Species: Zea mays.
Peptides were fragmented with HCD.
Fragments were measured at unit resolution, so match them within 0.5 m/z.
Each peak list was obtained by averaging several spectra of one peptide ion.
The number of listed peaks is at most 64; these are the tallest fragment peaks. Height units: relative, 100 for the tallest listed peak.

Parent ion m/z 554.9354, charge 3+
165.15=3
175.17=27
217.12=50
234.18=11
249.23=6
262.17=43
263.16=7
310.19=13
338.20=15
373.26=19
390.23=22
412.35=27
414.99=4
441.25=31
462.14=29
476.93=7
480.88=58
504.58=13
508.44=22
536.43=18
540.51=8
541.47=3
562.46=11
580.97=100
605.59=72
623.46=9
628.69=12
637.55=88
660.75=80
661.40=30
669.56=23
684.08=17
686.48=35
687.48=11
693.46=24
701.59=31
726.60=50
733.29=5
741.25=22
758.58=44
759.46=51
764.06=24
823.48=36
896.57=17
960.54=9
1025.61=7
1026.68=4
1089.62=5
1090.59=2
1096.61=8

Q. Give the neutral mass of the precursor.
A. Result 1661.784 Da; calc: (m/z − 1.00728) × 3.

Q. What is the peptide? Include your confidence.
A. FNQLAEHHNHM(+15.99)LR, almost certain, 99%

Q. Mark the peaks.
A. y1 at 175.17, a2 at 234.18, b2 at 262.17, b3-17 at 373.26, b3 at 390.23, y6^2 at 412.35, y7^2 at 480.88, y8-18^2 at 536.43, y9^2 at 580.97, y10^2 at 637.55, y5 at 686.48, y5 iso1 at 687.48, y11^2 at 701.59, y12^2 at 758.58, y6 at 823.48, y7 at 960.54, y8 at 1089.62, y8 iso1 at 1090.59

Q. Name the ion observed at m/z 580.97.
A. m/z 580.97 = y9^2; the last 9 residues (AEHHNHMLR), charge 2+.

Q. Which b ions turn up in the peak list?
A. b2 and b3.

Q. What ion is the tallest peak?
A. The identity of the m/z 580.97 peak is y9^2: the last 9 residues (AEHHNHMLR), charge 2+.

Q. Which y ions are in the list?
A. y1, y5, y6, y7, y8, y9, y10, y11 and y12.